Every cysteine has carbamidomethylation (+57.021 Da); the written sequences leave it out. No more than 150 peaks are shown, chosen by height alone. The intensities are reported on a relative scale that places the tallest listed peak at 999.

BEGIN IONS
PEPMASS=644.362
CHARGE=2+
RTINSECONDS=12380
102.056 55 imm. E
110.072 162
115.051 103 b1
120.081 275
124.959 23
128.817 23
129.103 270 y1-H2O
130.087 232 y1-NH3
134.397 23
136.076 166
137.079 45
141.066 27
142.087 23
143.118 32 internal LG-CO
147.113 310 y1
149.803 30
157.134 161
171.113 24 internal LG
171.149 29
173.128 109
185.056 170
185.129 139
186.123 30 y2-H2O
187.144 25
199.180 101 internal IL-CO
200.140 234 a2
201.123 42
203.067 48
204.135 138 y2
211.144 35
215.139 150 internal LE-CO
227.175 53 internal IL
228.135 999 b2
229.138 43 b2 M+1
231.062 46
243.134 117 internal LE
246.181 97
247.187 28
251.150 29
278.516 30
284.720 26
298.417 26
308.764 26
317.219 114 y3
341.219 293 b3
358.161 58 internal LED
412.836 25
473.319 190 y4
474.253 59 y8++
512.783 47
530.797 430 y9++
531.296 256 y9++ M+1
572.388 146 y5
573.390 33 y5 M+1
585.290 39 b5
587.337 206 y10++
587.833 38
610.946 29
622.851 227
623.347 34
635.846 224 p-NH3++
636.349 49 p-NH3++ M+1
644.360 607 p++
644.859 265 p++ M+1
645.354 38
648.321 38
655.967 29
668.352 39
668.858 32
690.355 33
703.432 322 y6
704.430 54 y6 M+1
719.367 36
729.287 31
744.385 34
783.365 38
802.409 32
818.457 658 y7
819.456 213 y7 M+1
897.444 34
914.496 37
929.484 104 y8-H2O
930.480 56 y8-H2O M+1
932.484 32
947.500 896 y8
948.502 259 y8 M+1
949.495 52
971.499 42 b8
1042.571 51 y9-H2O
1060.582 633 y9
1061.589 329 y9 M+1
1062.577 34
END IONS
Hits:
  (carb)-AILEDMVRLGK (99%)
Mods: carbamylation on the N-terminus
Chemical formula: C55H98N16O17S
Bond coverage: 10 of 10
Measured neutral mass: 1286.709 Da
Residues whose order the peaks leave open: none

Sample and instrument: The sample comes from Homo sapiens. Sample conditions: method: Q Exactive, LC-MS/MS. The enzyme used for digestion was trypsin. Fragmentation method: HCD.